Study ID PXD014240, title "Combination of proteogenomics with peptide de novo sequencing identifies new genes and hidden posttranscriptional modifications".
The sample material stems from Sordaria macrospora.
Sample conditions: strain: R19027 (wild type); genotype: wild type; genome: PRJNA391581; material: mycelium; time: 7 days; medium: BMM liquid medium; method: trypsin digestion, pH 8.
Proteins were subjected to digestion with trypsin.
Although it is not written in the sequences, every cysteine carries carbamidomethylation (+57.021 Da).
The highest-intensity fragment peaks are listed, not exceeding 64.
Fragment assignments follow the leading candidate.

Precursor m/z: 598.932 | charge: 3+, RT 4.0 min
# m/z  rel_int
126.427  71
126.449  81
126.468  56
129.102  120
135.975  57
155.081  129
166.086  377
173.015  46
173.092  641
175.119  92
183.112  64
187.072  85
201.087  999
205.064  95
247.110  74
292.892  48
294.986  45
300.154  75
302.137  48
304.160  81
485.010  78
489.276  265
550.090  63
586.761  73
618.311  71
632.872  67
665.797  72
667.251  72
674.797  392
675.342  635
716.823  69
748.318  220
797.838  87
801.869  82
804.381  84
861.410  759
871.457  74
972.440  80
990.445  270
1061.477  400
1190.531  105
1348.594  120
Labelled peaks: 175.119: y1+ +R; 304.160: y2+ +E; 489.276: y4+ +GK; 618.311: y5+ +E; 675.342: y6+ +G; 804.381: y7+ +E; 861.410: y8+ +G; 990.445: y9+ +E; 1061.477: y10+ +A; 1190.531: y11+ +E; 1348.594: y13+ +GT; 674.797: y13++; 748.318: y14++ +M[Oxidation]; 201.087: b2+ +AE; 300.154: b3+ +V; 972.440: y9-H2O+; 586.761: y11-H2O++; 665.797: y13-H2O++; 173.092: a2+; 187.072: int(EG); 205.064: int(M[Oxidation]G); 247.110: int(VM[Oxidation])
Peptide call: AEVM[Oxidation]GTEAEGEGEGKER (prob. 0.99)
Elemental formula: C70H115N21O32S
Monoisotopic mass: 1793.7738 Da
Explained intensity: 77%
Bonds covered: 13 of 16
Source protein: SGF29 C-terminal domain-containing protein (SMACR_06921, A0A8S8ZZN4)
Order not fixed by the main ion series: A1-E2, G5-T6, G14-K15